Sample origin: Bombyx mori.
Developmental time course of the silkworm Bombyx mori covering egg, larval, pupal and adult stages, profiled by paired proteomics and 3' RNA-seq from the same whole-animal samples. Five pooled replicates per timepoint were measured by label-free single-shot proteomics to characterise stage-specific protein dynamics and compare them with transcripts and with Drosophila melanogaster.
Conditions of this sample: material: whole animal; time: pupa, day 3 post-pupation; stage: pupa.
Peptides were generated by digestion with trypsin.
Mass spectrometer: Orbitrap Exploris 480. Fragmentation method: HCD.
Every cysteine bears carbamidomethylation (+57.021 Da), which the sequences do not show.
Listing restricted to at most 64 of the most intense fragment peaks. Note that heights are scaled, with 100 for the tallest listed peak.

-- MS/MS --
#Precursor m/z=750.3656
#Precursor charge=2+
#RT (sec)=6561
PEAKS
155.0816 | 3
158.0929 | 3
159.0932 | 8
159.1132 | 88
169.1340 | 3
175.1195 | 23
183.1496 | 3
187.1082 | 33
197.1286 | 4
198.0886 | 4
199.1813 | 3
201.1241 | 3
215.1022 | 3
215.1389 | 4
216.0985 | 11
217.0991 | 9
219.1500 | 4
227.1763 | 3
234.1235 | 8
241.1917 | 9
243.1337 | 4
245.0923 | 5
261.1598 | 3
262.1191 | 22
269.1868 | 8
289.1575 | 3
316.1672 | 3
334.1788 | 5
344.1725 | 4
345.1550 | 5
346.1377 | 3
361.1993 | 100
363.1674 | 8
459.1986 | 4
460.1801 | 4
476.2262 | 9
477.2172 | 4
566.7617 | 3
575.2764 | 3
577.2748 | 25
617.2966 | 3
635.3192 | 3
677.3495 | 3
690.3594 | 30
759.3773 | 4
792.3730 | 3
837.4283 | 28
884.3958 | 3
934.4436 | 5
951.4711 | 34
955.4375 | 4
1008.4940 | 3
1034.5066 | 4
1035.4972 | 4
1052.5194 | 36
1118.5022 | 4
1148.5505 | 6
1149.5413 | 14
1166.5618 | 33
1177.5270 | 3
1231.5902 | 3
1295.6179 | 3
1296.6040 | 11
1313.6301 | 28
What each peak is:
158.09  y1-NH3
159.09  imm W
159.11  a2
175.12  y1
187.11  b2
197.13  internal LT-H2O
198.09  internal NT-H2O
215.14  internal LT
216.10  internal NT
234.12  internal FN-CO
261.16  internal FL
262.12  internal FN
316.17  b3-H2O
334.18  b3
344.17  y2-NH3
345.16  internal FNT-H2O
361.20  y2
363.17  internal FNT
459.20  y3-NH3
476.23  y3
575.28  y9-NH3²⁺
577.27  y4
690.36  y5
792.37  b7-H2O
837.43  y6
934.44  y7-NH3
951.47  y7
1034.51  y8-H2O
1035.50  y8-NH3
1052.52  y8
1148.55  y9-H2O
1149.54  y9-NH3
1166.56  y9
1295.62  y10-H2O
1296.60  y10-NH3
1313.63  y10
Likeliest peptide: SVFNTNFLTDWR
Reliability: 99%
Not ruled out: none found
Mods: none; Molecular formula: C69H98N18O20; Error: -2.6 ppm; Share of listed intensity explained: 85%; Bond coverage: 10 of 11; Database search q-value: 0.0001